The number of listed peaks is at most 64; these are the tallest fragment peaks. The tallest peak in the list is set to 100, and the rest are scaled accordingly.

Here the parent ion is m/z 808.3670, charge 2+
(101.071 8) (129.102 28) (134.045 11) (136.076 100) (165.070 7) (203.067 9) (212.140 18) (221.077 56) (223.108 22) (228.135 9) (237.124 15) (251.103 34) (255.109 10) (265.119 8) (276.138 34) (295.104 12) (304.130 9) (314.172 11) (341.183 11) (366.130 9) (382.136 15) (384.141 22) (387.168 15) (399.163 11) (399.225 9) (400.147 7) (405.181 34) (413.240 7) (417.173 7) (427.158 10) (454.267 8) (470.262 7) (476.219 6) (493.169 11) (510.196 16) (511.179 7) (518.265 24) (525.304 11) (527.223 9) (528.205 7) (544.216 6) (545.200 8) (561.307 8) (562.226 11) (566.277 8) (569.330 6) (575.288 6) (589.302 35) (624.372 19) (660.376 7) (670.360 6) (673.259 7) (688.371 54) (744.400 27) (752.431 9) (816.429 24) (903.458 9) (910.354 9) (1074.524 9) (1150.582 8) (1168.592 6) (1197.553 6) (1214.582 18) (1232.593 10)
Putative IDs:
#1 M(+15.99)KELAVQSGNGTYSD | confident
Modified residues: oxidation on M1 | Molecular formula: C66H106N18O27S | Precursor error: -0.1 ppm | Share of listed intensity explained: 72% | Backbone bonds with an ion: 12 of 14 | Measured neutral mass: 1614.719 Da | Stretches of unproven order: M1-K2, G9-N10
Assignments: imm. Q (101.071) | y1 (134.045) | imm. Y (136.076) | y2-H2O (203.067) | b2-CH4SO (212.140) | y2 (221.077) | YS-CO internal (223.108) | VQ internal (228.135) | TY-CO internal (237.124) | YS internal (251.103) | TY internal (265.119) | b2 (276.138) | ELA internal (314.172) | b3-CH4SO (341.183) | y3-H2O (366.130) | y3 (384.141) | b3-H2O (387.168) | b3 (405.181) | ELAV internal (413.240) | b4-CH4SO (454.267) | b4 (518.265) | b5-CH4SO (525.304) | a5 (561.307) | b11++ (566.277) | b5 (589.302) | b6-CH4SO (624.372) | a6 (660.376) | b6-H2O (670.360) | b6 (688.371) | b7-CH4SO (752.431) | b7 (816.429) | b8 (903.458) | y9-H2O (910.354) | b10 (1074.524) | b12-CH4SO (1168.592) | b12-H2O (1214.582) | b12 (1232.593)

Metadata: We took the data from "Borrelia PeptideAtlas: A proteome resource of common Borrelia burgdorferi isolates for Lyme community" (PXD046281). The sample analysed here came from Borreliella burgdorferi. Conditions of this sample: run type: fraction series; strain: B31-5A4; extract: total proteome, high pH reversed-phase fractionation; fraction: fraction 9.